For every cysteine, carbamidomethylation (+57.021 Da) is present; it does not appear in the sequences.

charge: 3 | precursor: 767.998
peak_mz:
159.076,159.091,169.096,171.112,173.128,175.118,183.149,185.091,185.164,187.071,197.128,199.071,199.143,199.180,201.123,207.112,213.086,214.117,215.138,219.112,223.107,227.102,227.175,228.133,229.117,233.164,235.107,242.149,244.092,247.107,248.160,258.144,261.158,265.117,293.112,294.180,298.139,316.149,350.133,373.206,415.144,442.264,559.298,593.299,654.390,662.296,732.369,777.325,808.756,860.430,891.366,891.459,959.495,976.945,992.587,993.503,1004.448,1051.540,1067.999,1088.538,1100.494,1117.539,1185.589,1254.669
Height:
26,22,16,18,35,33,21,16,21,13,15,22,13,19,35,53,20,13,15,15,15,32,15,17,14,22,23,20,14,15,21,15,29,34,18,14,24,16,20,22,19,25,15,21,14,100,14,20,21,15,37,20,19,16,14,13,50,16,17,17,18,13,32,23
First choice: EYFNEEMNQILNDPSDDTK (90%)
PTMs: none
Calculated monoisotopic mass: 2300.9743 Da
Backbone bonds with an ion: 7 of 18
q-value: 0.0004
Measured neutral mass: 2300.972 Da
Annotated peaks: 248.160 [y2]; 265.117 [a2]; 293.112 [b2]; 415.144 [int DPSD]; 662.296 [y6]; 777.325 [y7]; 891.366 [y8]; 1004.448 [y9]; 1117.539 [y10]

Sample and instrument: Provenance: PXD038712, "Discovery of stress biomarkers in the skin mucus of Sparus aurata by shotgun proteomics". The analysed material came from Sparus aurata. The sample: material: skin mucus; treatment: hypoxia. Proteins were cut into peptides with trypsin. Source instrument: Q Exactive.